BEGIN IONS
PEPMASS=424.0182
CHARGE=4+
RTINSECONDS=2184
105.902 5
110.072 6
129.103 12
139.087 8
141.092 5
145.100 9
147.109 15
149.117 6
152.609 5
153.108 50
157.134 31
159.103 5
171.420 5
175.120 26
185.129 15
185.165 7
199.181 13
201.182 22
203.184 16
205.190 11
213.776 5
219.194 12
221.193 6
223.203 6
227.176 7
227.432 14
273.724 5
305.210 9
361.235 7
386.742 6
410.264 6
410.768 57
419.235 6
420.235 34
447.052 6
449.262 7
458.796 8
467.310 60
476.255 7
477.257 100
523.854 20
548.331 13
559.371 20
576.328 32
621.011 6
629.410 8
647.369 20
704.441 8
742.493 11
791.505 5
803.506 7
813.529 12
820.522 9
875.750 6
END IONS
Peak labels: 157.134 -> AL-CO internal, 175.120 -> y1, 185.129 -> AL internal, 199.181 -> LI-CO internal, 227.176 -> LI internal, 305.210 -> cleaved tag, 361.235 -> y3^2, 410.768 -> y4^2, 420.235 -> b1, 449.262 -> a2, 458.796 -> y5-NH3^2, 467.310 -> y5^2, 477.257 -> b2, 523.854 -> y6^2, 548.331 -> a3, 559.371 -> y7^2, 576.328 -> b3, 647.369 -> b4, 704.441 -> y3-NH3, 803.506 -> y4-NH3, 820.522 -> y4
Leading candidate: (itraq8)-N(deam)GVALIVNK(itraq8)R (prob. 70%); (itraq8)-N(deam)GVAIIVNK(itraq8)R (prob. 30%)
Precursor neutral mass: 1692.044 Da

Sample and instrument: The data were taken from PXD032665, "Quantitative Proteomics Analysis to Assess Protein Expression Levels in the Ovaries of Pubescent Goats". The sample was prepared from Capra hircus. Sample conditions: strain: Anhui white goat; material: ovary; itraq mix: prepubertal and pubertal ovaries. Digestion protease: trypsin. The mass spectrometer used for acquisition was Q Exactive HF.